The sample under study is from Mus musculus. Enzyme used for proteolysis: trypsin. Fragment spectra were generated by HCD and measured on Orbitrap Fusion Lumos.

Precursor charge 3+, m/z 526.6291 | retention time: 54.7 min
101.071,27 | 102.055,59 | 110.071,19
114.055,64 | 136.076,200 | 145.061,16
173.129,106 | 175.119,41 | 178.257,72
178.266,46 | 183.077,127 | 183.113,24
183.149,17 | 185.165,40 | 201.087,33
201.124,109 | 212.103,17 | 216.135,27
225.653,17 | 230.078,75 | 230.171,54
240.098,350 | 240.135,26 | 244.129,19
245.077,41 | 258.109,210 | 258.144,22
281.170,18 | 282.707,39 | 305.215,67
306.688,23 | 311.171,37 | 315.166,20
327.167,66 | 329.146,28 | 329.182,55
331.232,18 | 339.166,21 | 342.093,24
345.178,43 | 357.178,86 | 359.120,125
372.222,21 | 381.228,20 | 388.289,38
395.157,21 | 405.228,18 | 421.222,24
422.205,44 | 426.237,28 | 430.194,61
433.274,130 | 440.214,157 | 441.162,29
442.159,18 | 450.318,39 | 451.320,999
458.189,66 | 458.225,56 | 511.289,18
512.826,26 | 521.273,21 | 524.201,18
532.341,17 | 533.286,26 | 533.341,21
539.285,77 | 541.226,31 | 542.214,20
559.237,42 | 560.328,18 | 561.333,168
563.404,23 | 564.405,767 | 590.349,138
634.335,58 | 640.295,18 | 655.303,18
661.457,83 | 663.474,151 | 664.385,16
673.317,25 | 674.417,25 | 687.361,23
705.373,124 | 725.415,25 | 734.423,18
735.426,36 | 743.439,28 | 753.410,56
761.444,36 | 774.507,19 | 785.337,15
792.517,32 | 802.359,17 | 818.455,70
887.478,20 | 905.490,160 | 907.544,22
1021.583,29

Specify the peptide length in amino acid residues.
Peptide length = 12 residues.

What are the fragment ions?
451.320  y1
564.405  y2
282.707  y2²⁺
663.474  y3
792.517  y4
907.544  y5
1021.583  y6
114.055  b1
201.087  b2
258.109  b3
357.178  b4
458.225  b5
774.507  y4-H2O
183.077  b2-H2O
240.098  b3-H2O
339.166  b4-H2O
440.214  b5-H2O
539.285  b6-H2O
329.182  a4
145.061  int SG
173.129  int VT-CO
183.113  int VT-H2O
201.124  int VT
230.078  int ND
240.135  int GVT-H2O
244.129  int SGV
245.077  int DE
258.144  int GVT
315.166  int TVN
329.146  int VND
345.178  int SGVT
359.120  int NDE
430.194  int TVND
458.189  int VNDE
102.055  Imm-E
305.215  tag ion

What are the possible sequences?
[Acetyl]-ASGVTVNDEVIK[TMTpro] 99%

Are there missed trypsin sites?
No, none.

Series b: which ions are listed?
b1, b2, b3, b4 and b5.